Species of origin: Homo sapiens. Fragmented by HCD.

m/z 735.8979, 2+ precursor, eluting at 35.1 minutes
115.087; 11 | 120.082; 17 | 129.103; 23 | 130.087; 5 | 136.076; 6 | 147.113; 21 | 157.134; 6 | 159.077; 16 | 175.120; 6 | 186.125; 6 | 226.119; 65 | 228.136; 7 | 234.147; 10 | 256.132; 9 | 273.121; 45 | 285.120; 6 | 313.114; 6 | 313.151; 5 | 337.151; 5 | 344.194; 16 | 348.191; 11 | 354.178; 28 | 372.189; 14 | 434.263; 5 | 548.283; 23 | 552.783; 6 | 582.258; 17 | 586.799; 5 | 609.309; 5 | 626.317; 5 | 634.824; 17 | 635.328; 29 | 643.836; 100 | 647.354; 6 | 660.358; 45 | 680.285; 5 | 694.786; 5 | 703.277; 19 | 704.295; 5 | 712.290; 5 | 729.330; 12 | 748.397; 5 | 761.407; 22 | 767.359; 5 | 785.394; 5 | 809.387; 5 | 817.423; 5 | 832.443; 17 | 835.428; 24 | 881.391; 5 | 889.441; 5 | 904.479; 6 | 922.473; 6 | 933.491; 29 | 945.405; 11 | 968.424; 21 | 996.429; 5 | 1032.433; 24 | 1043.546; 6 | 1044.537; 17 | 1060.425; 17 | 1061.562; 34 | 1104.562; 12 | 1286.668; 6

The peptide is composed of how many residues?
It has 14 residues.

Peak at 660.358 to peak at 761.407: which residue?
The two peaks differ by 101.049; this matches threonine (T), residue mass 101.048.

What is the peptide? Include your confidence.
ALPQQTATPETSVK - secure, 99%

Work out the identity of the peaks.
mz,ion
147.113,y1
434.263,y4
660.358,y6
761.407,y7
832.443,y8
933.491,y9
1286.668,y12
643.836,y12²⁺
129.103,y1-H2O
130.087,y1-NH3
1043.546,y10-H2O
586.799,y11-NH3²⁺
634.824,y12-H2O²⁺
635.328,y12-NH3²⁺
157.134,a2
354.178,internal PQQ

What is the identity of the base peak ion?
The ion at m/z 643.836 is y12²⁺, corresponding to the last 12 residues (PQQTATPETSVK), charge 2+.

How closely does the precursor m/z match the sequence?
The error is +5.9 ppm relative to the theoretical m/z of 735.8936.

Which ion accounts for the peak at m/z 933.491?
m/z 933.491 is due to y9, that is, the last 9 residues (TATPETSVK), charge 1+.

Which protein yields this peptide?
Myosin light chain kinase 2, skeletal/cardiac muscle (MYLK2, Q9H1R3), residues 96 to 109.